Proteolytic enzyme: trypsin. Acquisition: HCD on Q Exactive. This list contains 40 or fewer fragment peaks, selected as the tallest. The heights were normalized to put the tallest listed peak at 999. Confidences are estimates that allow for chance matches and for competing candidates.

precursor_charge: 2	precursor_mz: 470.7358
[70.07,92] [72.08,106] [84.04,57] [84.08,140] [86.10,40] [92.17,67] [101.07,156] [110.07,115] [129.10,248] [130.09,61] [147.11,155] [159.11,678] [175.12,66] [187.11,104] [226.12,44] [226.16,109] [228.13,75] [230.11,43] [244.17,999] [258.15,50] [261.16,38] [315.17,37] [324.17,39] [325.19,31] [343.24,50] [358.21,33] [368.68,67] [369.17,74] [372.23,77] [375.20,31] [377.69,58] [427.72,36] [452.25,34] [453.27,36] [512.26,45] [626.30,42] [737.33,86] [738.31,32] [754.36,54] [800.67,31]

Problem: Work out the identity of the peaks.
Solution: y1 147.11 | y2 261.16 | y3 375.20 | y4 512.26 | y5 626.30 | y6 754.36 | y6²⁺ 377.69 | b2 187.11 | b3 315.17 | y1-H2O 129.10 | y1-NH3 130.09 | y6-NH3 737.33 | y6-NH3²⁺ 369.17 | a2 159.11 | Imm-V 72.08 | Imm-Q-NH3 84.04 | Imm-K-NH3 84.08 | Imm-Q 101.07 | Imm-H 110.07

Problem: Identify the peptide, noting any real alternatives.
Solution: SVQNHNNK
Posterior probability: 0.99

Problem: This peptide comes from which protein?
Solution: Clathrin heavy chain 1 (Cltc, Q68FD5), residues 1454 to 1461 (shared; other genes: 1).

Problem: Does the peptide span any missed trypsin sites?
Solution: None present.